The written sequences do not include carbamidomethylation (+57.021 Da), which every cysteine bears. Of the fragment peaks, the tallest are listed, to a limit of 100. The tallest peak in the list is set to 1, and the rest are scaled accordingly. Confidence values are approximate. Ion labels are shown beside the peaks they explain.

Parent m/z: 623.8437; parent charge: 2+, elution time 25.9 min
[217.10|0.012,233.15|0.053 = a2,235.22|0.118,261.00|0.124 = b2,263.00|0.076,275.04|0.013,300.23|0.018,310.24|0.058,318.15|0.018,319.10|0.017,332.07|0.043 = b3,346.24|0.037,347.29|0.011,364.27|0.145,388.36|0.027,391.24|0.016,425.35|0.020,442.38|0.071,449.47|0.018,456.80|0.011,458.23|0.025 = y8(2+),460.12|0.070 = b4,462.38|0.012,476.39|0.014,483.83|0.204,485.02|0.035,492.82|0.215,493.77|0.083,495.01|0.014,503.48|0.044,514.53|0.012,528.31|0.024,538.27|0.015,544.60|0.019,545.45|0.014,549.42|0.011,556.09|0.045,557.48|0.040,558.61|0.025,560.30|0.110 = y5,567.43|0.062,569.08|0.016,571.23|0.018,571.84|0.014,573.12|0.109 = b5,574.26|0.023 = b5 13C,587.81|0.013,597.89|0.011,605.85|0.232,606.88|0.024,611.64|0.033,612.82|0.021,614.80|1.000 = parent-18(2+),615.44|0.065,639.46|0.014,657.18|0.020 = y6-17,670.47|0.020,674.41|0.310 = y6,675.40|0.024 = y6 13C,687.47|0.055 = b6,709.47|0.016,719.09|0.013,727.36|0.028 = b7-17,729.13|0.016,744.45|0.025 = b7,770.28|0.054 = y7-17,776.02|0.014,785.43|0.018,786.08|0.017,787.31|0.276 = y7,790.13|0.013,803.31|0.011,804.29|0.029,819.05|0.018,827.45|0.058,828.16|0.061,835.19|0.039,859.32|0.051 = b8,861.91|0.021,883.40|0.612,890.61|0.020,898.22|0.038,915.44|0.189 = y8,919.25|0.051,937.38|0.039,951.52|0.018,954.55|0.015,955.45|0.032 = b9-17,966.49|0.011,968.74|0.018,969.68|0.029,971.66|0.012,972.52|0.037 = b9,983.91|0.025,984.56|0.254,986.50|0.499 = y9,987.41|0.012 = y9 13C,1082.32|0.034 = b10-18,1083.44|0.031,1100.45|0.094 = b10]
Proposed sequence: IFAQLNGDLQK, 99%
Elemental formula: C56H91N15O17
Calculated mass: 1245.6717 Da
Bonds covered: 9 of 10
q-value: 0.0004
Order not fixed by the main ion series: I1-F2

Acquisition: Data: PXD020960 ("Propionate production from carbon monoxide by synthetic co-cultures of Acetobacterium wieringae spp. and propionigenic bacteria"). Species listed for the study: Acetobacterium wieringae and Anaerotignum neopropionicum DSM 3847. Experimental condition: strain: Acetobacterium wieringae strain JM + Anaerotignum neopropionicum DSM 3847; material: cell pellet; treatment: carbon monoxide with 20 mM acetate; medium: basal medium with 1 mM formate, 0.1 g/L yeast extract, 20 mM acetate, CO/N2/CO2 (50:30:20) headspace; time: day 4; extract: SDS lysate, in-gel trypsin digest; fraction: gel slice 2. Digestion was done with trypsin. The instrument in this experiment was LTQ Orbitrap; ions were fragmented by CID. Fragment masses are of low resolution, good to about 0.5 m/z.